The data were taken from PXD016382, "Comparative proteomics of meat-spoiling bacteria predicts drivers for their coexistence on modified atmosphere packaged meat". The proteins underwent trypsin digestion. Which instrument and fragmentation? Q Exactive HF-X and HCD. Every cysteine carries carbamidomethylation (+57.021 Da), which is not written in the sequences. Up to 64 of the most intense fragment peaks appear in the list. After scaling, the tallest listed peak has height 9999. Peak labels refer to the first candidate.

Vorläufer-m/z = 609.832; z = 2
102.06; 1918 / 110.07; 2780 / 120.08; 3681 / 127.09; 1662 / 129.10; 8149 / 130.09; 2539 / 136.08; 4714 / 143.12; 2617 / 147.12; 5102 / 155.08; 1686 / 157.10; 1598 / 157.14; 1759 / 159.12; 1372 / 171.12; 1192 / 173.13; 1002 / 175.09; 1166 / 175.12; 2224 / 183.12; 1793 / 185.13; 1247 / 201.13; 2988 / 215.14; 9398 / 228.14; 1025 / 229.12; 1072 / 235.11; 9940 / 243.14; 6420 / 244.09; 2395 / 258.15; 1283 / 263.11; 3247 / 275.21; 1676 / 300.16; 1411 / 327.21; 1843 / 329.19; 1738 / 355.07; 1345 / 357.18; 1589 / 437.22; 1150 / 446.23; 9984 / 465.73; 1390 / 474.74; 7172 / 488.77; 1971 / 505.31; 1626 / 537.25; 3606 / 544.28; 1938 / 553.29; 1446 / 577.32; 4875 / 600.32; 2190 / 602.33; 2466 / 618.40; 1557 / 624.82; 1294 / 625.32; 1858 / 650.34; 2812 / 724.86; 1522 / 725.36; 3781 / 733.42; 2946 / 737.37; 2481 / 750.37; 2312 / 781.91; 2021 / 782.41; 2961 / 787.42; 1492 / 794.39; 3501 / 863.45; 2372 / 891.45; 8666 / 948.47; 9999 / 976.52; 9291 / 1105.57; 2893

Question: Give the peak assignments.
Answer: immonium E (102.06), y1-H2O (129.10), y1-NH3 (130.09), y1 (147.12), a2 (215.14), b2 (243.14), y2 (275.21), b3 (300.16), y8++ (488.77), y4 (505.31), y9-H2O++ (544.28), y9++ (553.29), y5 (618.40), y6 (733.42), y8 (976.52), y9 (1105.57)

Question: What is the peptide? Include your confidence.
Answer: IEGWDITEKK
Chance of being right: 99%
Probable second peptide in the scan: VGIGPGSICTTR (2+, m/z 609.33): b2 (157.10), y1 (175.12), b4 (327.21), y4 (537.25), y5 (650.34), y6 (737.37), y7 (794.39), y8 (891.45), y9 (948.47)